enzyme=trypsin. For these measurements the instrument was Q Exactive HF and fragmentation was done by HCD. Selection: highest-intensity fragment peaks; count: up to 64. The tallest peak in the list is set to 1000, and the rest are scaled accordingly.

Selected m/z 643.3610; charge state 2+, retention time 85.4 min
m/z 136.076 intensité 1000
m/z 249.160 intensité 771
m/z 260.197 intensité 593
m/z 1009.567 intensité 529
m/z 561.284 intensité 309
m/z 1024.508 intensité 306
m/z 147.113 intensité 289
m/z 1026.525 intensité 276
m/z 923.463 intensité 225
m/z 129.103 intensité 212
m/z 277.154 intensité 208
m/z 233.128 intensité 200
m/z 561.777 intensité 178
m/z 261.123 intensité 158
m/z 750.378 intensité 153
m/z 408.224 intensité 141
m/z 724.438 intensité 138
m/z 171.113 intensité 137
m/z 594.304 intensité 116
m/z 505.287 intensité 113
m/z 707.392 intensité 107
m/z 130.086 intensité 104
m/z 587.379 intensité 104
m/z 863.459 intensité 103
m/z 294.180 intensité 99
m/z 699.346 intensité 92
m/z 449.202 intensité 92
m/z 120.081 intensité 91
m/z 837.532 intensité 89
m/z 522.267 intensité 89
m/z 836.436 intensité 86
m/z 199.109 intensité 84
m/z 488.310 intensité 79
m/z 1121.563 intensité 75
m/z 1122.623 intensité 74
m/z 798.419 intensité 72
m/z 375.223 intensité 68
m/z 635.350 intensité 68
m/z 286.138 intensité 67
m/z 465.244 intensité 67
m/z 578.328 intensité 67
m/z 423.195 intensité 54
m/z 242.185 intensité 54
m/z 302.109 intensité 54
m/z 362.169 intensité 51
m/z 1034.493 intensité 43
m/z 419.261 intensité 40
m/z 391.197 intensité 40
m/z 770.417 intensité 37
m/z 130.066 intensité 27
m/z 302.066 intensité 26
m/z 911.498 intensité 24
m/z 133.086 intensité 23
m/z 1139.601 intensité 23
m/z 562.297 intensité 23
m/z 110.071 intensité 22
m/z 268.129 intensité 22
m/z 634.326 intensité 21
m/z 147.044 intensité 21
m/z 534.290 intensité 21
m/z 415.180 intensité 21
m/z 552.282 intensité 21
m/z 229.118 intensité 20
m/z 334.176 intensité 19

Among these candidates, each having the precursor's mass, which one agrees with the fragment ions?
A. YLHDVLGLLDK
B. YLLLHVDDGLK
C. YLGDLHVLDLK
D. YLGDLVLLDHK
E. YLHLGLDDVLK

Candidate C. b and y ions matched: 9 for A, 7 for B, 19 for C, 11 for D and 7 for E.

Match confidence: near certain, 99%
What each peak is: Imm-Y = 136.076 | a2 = 249.160 | y2 = 260.197 | y9 = 1009.567 | y1 = 147.113 | b9 = 1026.525 | y1-H2O = 129.103 | b2 = 277.154 | y6 = 724.438 | internal LG = 171.113 | y9 2+ = 505.287 | y1-NH3 = 130.086 | y5 = 587.379 | b6 = 699.346 | b4 = 449.202 | y7 = 837.532 | y4 = 488.310 | b7 = 798.419 | y3 = 375.223 | internal LGD = 286.138 | internal DLHV = 465.244 | internal GDLH = 423.195 | y2-H2O = 242.185 | y7 2+ = 419.261 | a7 = 770.417 | b8 = 911.498 | b10 = 1139.601 | b5 = 562.297 | Imm-H = 110.071 | a5 = 534.290 | internal DL = 229.118 | b3 = 334.176